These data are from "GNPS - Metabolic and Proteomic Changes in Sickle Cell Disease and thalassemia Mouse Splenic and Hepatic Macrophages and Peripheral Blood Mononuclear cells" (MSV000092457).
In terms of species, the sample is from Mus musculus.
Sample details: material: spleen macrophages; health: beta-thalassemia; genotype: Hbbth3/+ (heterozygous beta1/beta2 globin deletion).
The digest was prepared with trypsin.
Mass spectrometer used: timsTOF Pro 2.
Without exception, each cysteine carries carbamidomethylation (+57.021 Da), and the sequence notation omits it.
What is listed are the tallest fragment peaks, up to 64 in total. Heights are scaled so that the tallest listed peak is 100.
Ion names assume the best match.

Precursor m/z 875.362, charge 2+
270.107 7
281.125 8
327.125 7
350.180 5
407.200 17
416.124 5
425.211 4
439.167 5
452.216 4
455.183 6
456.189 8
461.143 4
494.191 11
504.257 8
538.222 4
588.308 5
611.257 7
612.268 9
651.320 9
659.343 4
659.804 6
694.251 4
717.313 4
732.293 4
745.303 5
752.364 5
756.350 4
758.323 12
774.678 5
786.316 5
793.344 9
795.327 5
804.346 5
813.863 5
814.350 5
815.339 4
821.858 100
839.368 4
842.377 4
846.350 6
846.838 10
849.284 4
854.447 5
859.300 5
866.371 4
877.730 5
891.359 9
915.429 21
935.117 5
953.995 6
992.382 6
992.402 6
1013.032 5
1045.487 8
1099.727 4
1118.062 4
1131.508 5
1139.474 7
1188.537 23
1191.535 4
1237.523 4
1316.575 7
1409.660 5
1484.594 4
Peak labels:
m/z 611.257: y(4)
m/z 758.323: y(5)
m/z 846.838: y(14)++
m/z 327.125: b(4)
m/z 455.183: b(5)
m/z 891.359: b(9)
m/z 992.402: b(10)
m/z 1139.474: b(11)
m/z 494.191: b(6)-H2O
m/z 866.371: p-H2O++
Putative peptide: GPGDQGSEYTFP(ox)CYR
Reliability: low, 40%
Could also be: other (low, 60%)